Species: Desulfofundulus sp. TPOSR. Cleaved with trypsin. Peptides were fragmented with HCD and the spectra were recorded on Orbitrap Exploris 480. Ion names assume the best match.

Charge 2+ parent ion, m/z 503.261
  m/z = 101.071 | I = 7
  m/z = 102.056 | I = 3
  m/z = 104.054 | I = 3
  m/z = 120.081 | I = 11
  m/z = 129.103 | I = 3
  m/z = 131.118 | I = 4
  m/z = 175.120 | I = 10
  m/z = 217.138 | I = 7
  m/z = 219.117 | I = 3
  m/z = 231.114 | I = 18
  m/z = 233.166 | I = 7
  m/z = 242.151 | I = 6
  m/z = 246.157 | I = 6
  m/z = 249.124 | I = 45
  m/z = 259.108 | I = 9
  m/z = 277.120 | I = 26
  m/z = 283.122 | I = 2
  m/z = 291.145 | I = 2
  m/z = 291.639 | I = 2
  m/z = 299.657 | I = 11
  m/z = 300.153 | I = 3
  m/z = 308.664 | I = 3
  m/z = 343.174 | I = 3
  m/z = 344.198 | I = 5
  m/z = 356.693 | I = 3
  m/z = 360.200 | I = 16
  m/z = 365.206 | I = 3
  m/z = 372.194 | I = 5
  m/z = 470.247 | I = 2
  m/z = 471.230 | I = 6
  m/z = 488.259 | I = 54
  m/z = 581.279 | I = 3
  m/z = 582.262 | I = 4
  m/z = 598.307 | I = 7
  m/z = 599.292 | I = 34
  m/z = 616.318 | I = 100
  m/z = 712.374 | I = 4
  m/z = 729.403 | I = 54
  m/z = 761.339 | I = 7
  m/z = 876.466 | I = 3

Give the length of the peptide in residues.
Residues: 8.

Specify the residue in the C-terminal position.
Arginine (R)

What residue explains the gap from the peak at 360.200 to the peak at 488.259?
Here the gap is 128.059, a match for glutamine (Q) with its residue mass of 128.059.

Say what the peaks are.
y(1) = 175.12, y(2) = 246.16, y(3) = 360.20, y(4) = 488.26, y(5) = 616.32, y(5)^2+ = 308.66, y(6) = 729.40, y(6)^2+ = 365.21, y(7) = 876.47, b(2) = 277.12, y(3)-NH3 = 343.17, y(4)-H2O = 470.25, y(4)-NH3 = 471.23, y(5)-NH3 = 599.29, y(5)-NH3^2+ = 300.15, y(6)-NH3 = 712.37, y(6)-NH3^2+ = 356.69, b(2)-H2O = 259.11, b(3)-H2O = 372.19, a(1) = 102.06, a(2) = 249.12, IQ internal = 242.15, immonium Q = 101.07, immonium F = 120.08

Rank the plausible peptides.
EFIQQNAR, probability 0.99

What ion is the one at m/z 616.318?
m/z 616.318 is identified as y(5), representing the last 5 residues (QQNAR), charge 1+.